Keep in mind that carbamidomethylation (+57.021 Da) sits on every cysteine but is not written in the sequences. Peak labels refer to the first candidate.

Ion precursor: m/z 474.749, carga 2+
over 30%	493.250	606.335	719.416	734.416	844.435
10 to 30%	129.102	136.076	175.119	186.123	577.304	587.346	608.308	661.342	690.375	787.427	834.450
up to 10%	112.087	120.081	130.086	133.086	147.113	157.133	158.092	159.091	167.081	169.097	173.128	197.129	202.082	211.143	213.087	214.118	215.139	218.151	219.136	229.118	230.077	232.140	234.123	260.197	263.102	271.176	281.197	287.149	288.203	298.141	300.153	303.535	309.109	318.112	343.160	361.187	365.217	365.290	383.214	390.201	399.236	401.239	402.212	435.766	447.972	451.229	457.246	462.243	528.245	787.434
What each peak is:
* 175.119 = y1
* 232.140 = y2
* 493.250 = y4
* 606.335 = y5
* 719.416 = y6
* 834.450 = y7
* 230.077 = b2
* 343.160 = b3
* 158.092 = y1-NH3
* 202.082 = a2
* 112.087 = imm R-NH3
* 120.081 = imm F
Best hit: NDILNFGR
Assignment confidence: 99%
Modifications: none
Intensity explained: 37%
Bond coverage: 6 of 7
Taxon: Chlamydomonas reinhardtii
Stretches of unproven order: N5-F6

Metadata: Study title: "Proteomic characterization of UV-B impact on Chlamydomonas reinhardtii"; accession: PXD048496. The analysed material came from Chlamydomonas reinhardtii. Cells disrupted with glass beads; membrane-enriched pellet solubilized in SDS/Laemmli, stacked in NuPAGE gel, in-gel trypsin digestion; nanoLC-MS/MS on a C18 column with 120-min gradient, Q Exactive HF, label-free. Recorded for this sample: material: cells, membrane-enriched pellet; treatment: control (UV-B blocked); time: 16 h; medium: High Salt Medium. Enzyme used for proteolysis: trypsin. The spectra were recorded on Q Exactive HF.